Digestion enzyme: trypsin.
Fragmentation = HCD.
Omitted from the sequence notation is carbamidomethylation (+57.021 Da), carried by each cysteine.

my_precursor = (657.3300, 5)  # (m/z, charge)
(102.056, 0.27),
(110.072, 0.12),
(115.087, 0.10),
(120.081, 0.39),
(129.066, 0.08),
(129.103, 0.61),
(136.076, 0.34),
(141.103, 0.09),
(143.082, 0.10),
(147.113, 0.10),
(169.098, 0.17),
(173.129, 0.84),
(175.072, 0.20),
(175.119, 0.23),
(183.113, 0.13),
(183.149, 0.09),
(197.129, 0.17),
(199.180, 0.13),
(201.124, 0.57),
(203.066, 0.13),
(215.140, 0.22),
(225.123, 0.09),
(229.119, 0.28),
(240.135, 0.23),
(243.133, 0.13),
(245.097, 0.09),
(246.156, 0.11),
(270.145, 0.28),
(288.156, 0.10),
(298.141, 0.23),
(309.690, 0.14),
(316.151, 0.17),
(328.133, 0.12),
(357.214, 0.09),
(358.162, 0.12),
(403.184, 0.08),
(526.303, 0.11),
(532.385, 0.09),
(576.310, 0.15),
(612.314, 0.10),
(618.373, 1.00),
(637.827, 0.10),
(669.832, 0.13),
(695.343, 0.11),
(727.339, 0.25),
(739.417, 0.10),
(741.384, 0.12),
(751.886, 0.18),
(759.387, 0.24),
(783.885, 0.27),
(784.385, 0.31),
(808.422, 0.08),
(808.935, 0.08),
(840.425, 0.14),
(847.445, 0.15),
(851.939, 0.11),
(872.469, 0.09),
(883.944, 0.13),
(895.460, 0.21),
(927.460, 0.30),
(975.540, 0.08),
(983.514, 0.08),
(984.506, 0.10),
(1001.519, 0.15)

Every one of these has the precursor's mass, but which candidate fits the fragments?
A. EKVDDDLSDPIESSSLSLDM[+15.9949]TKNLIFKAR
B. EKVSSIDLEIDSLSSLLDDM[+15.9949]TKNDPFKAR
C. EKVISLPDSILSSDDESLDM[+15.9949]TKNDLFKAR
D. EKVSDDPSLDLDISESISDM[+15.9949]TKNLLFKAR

Choice B, EKVSSIDLEIDSLSSLLDDM[+15.9949]TKNDPFKAR. The number of matched b and y ions is 3 for A, 17 for B, 3 for C and 3 for D.

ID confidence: fairly confident, 90%
What each peak is:
m/z 175.12: y1
m/z 246.16: y2
m/z 618.37: y5
m/z 309.69: y5^2+
m/z 847.45: y7
m/z 975.54: y8
m/z 612.31: y10^2+
m/z 669.83: y11^2+
m/z 727.34: y12^2+
m/z 783.89: y13^2+
m/z 840.43: y14^2+
m/z 883.94: y15^2+
m/z 927.46: y16^2+
m/z 357.21: b3
m/z 759.39: b7
m/z 872.47: b8
m/z 1001.52: b9
m/z 637.83: y11-CH4SO^2+
m/z 695.34: y12-CH4SO^2+
m/z 751.89: y13-CH4SO^2+
m/z 808.42: y14-CH4SO^2+
m/z 851.94: y15-CH4SO^2+
m/z 895.46: y16-CH4SO^2+
m/z 240.14: b2-H2O
m/z 741.38: b7-H2O
m/z 983.51: b9-H2O
m/z 102.06: a1
m/z 270.15: internal SSI-H2O
m/z 288.16: internal SSI
m/z 298.14: internal SID-H2O
m/z 316.15: internal SID
m/z 358.16: internal DLE
m/z 403.18: internal SSID
m/z 120.08: imm. F
m/z 784.39: y13^2+ 13C